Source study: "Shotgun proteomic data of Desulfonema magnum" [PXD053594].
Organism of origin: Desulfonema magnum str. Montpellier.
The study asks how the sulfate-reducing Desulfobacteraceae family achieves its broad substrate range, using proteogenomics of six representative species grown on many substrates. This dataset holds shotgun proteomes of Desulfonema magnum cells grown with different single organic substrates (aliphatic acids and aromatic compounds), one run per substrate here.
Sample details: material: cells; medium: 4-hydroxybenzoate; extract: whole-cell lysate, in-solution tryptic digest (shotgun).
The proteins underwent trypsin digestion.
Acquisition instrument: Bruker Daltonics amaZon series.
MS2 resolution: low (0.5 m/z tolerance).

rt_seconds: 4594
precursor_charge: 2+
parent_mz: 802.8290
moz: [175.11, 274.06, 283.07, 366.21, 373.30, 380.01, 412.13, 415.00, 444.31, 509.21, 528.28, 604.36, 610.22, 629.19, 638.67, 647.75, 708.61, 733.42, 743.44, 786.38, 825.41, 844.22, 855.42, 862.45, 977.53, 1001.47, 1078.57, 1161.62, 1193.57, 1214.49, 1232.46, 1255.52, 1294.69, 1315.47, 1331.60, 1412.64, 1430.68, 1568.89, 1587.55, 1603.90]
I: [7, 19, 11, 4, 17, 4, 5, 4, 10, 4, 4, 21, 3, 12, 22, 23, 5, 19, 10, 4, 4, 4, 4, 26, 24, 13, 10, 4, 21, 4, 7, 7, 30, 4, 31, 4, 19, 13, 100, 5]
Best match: FYTDTDEEC[Carbamidomethyl]AVVR - 99%
Theoretical neutral mass: 1603.6824 Da; Explained intensity: 64%; Bond coverage: 11 of 12; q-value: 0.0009; Source protein: Formate-tetrahydrofolate ligase (fhs, A0A975BTN9); Protein's organism: Desulfonema magnum; Neutral mass: 1603.643 Da
Annotated peaks: b11 at 1331.60, y11 at 1294.69, y7 at 862.45, y8 at 977.53, y11++ at 647.75, y5 at 604.36, y10 at 1193.57, b12 at 1430.68, y2 at 274.06, y6 at 733.42, y3 at 373.30, b8 at 1001.47, a2 at 283.07, y4 at 444.31, b6 at 743.44, y9 at 1078.57, b10 at 1232.46, y1 at 175.11, b3 at 412.13, b9 at 1161.62, b10-H2O at 1214.49, b7-NH3 at 855.42, b12-H2O at 1412.64, b4-H2O at 509.21, b5-H2O at 610.22